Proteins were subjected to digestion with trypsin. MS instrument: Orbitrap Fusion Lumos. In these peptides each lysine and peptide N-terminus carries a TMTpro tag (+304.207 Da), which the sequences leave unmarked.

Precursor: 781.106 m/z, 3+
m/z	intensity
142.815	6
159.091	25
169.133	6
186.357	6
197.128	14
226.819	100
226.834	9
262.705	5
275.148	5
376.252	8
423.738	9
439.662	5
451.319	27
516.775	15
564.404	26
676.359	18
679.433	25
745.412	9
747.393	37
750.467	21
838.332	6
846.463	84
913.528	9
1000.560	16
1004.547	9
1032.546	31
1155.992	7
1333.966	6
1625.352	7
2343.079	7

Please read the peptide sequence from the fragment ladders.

Neutral precursor mass: 2340.296 Da, from m/z 781.106 at charge 3+.

Stepping through the y ions from the C-terminus, beginning from water plus a proton (19.018):
y1 451.319: +432.301 = K(+304.21)
y2 564.404: +113.085 = L/I
y3 679.433: +115.029 = D
y4 750.467: +71.034 = A
y5 913.528: +163.061 = Y
y6 1000.560: +87.032 = S
Taking the last y ion from MH+ leaves 1340.74 = unidentified residues

Here is the b series, read from the N-terminus and starting from a proton (1.007):
b1 376.252: +375.245 = A with the terminal +304.21
b 676.359: +300.107 = a gap (could be H + Y, or N + W, in either order)
b 747.393: +71.034 = A
b 846.463: +99.070 = V
b 1032.546: +186.083 = W

From b 1032.546, y 1000.560 and the neutral mass: 309.20 = unidentified residues

So far the sequence reads A[300.107]AVW[309.20]SYADLK, with masses in place of the unread parts. Read L as L or I.

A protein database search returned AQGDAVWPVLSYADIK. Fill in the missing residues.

QGD accounts for the 300.107 gap (calc. 300.107).
PVL accounts for the 309.20 gap (calc. 309.205).
The whole peptide comes to 2340.297 Da, against 2340.296 measured.

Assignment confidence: confident, 99%
Assignments:
- 159.091: Imm-W
- 169.133: int PV-CO
- 197.128: int PV
- 376.252: b1
- 451.319: y1
- 564.404: y2
- 676.359: b4
- 679.433: y3
- 747.393: b5
- 750.467: y4
- 846.463: b6
- 913.528: y5
- 1000.560: y6
- 1004.547: a7
- 1032.546: b7